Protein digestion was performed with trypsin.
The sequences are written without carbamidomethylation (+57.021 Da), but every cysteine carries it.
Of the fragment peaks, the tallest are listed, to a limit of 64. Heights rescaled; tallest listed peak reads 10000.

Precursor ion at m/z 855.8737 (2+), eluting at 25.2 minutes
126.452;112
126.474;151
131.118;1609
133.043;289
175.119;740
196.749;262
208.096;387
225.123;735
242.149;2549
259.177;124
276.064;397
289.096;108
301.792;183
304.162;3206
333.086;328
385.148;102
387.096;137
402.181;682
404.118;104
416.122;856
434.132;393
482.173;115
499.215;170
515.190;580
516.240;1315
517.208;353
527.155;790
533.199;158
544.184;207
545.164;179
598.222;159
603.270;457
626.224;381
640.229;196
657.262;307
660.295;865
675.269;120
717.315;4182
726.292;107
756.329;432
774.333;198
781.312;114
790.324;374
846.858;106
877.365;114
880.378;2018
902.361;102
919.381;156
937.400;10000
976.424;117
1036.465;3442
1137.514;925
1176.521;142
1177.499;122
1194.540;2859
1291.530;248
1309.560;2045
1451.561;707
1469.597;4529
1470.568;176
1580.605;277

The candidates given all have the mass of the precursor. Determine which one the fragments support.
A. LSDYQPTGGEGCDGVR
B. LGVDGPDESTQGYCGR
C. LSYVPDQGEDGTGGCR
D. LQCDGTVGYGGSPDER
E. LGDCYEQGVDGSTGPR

D, LQCDGTVGYGGSPDER.

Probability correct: 0.99
What each peak is: y1 (175.119), y2 (304.162), y4 (516.240), y5 (603.270), y6 (660.295), y7 (717.315), y8 (880.378), y9 (937.400), y10 (1036.465), y11 (1137.514), y12 (1194.540), y13 (1309.560), y14 (1469.597), b2 (242.149), b3 (402.181), b4 (517.208), b6 (675.269), b7 (774.333), y4-NH3 (499.215), y9-H2O (919.381), y12-H2O (1176.521), y14-H2O++ (726.292), y15-NH3 (1580.605), y15-H2O++ (790.324), b2-NH3 (225.123), b3-NH3 (385.148), b6-H2O (657.262), b7-H2O (756.329), b9-H2O (976.424), b12-H2O (1177.499), precursor-H2O++ (846.858), internal CD (276.064), internal QC (289.096), internal CDG (333.086), internal CDGT (434.132), immonium C(cam) (133.043)